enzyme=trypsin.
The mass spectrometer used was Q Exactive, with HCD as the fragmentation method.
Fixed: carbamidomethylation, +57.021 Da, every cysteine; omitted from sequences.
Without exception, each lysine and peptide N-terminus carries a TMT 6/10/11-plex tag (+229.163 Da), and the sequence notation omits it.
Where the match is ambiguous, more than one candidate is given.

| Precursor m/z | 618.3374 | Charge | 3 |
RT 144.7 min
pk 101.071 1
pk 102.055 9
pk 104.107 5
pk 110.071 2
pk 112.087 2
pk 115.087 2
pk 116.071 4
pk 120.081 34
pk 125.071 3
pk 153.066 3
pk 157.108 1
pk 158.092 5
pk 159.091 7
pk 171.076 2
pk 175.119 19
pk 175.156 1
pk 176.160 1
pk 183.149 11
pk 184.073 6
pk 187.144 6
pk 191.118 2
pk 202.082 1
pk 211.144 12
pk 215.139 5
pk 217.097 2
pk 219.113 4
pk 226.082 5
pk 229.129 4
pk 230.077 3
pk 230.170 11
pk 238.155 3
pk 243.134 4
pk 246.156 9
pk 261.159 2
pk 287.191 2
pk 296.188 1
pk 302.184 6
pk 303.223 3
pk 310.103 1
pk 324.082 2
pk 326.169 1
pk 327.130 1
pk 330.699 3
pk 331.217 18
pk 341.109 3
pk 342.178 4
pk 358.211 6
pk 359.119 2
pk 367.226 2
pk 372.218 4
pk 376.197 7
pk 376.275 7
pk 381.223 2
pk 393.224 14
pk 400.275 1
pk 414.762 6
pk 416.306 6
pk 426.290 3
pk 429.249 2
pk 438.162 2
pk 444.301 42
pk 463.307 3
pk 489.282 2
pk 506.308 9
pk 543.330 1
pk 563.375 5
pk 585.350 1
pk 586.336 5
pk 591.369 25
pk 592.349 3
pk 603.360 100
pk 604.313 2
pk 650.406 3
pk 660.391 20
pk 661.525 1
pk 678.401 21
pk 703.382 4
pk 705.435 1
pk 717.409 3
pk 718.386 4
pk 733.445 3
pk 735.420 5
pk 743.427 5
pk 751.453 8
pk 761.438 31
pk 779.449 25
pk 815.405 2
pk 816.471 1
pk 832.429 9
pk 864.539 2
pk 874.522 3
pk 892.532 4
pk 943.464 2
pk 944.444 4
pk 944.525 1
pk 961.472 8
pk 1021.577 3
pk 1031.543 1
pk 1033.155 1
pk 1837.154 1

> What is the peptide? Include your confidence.
TIFSTLENDPLFAR - very strong, 99%

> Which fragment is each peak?
102.055: E immonium
112.087: R-NH3 immonium
120.081: F immonium
157.108: y1-H2O
158.092: y1-NH3
175.119: y1
183.149: internal-PL-CO
187.144: internal-TL-CO
191.118: internal-FA-CO
202.082: internal-ND-CO
211.144: internal-PL
215.139: internal-TL
219.113: internal-FA
229.129: y2-NH3
230.077: internal-ND
230.170: whole tag
243.134: internal-LE
246.156: y2
261.159: internal-IF
302.184: y5++
303.223: a1
326.169: internal-DPL
327.130: internal-NDP
331.217: b1
341.109: internal-END-H2O
358.211: internal-PLF
359.119: internal-END
376.197: y3-NH3
393.224: y3
416.306: a2
426.290: b2-H2O
429.249: internal-PLFA
444.301: b2
489.282: y4-NH3
506.308: y4
563.375: a3
586.336: y5-NH3
591.369: b3
603.360: y5
650.406: a4
660.391: b4-H2O
678.401: b4
718.386: y6
751.453: a5
761.438: b5-H2O
779.449: b5
815.405: y7-NH3
832.429: y7
864.539: a6
874.522: b6-H2O
892.532: b6
943.464: y8-H2O
944.444: y8-NH3
961.472: y8
1021.577: b7

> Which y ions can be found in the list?
y1, y2, y3, y4, y5, y6, y7 and y8.